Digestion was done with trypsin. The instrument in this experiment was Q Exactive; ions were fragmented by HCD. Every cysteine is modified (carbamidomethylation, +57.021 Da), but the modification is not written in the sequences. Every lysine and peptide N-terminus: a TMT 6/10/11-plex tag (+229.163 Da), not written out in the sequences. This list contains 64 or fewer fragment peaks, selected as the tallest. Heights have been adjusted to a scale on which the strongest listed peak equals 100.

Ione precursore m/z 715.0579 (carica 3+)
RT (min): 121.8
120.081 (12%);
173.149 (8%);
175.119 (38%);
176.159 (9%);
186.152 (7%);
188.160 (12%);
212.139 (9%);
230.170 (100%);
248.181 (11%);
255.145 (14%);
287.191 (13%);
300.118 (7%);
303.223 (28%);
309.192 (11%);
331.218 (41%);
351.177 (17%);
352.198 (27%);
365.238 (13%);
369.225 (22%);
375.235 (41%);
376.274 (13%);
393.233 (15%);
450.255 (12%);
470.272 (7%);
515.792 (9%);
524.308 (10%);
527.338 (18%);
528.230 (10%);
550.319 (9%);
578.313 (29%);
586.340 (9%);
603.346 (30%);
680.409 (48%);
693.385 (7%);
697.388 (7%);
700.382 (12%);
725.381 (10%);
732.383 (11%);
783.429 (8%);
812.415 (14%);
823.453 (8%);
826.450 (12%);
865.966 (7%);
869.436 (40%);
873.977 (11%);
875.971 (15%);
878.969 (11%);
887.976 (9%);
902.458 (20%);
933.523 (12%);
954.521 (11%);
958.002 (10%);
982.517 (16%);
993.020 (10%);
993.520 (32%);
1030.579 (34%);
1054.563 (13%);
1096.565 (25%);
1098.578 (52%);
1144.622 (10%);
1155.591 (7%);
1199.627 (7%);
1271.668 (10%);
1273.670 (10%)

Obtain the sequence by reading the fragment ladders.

Precursor (3+) at m/z 715.0579: neutral mass 2142.152 Da.

y series, C-terminal end first, starting from the mass of water plus a proton (19.018):
y1 175.119: +156.101 = R
y3 369.225: +194.106 = a gap consistent with P + P
y4 470.272: +101.047 = T
y6 680.409: +210.137 = a gap consistent with L/I + P
Mass difference, last y ion to MH+: 1462.75 = residues left unassigned

For the b series, read from the N-terminus and start from a proton (1.007):
b1 393.233: +392.226 = Y with the terminal +229.16
b2 450.255: +57.022 = G
b3 578.313: +128.058 = Q
b4 725.381: +147.068 = F
b5 812.415: +87.034 = S
b6 869.436: +57.021 = G
b7 982.517: +113.081 = L/I
b8 1096.565: +114.048 = N

Given the precursor mass, the b ion at 1096.565 and the y ion at 680.409 break bonds that are 367.19 apart: residues left unassigned

These singly charged ions give only part of the sequence: YGQFSGLN<367.19><210.137>T<194.106>R. I and L are not distinguished.

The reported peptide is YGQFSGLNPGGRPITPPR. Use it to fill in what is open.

PGGR accounts for the 367.19 gap (calc. 367.197).
PI accounts for the 210.137 gap (calc. 210.137).
PP accounts for the 194.106 gap (calc. 194.106).
Calculated mass 2142.154 Da; observed 2142.152 Da.

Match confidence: 0.99
Peak assignments:
120.081 imm(F)
175.119 y1+
230.170 intact tag
255.145 y2-NH3+
352.198 y3-NH3+
365.238 a1+
369.225 y3+
393.233 b1+
450.255 b2+
470.272 y4+
515.792 y10-NH3++
524.308 y10++
550.319 a3+
578.313 b3+
680.409 y6+
697.388 a4+
725.381 b4+
732.383 b12++
783.429 y15++
812.415 b5+
869.436 b6+
875.971 y17++
878.969 b15-H2O++
887.976 b15++
933.523 y9-NH3+
954.521 a7+
982.517 b7+
1030.579 y10-NH3+
1096.565 b8+
1144.622 y11-NH3+
Another precursor seems to contribute: TPVPSDIDISR [z=2] - y3+ 375.235, b3+ 527.338, y5+ 603.346, b6+ 826.450, y8+ 902.458, b8+ 1054.563, y10+ 1098.578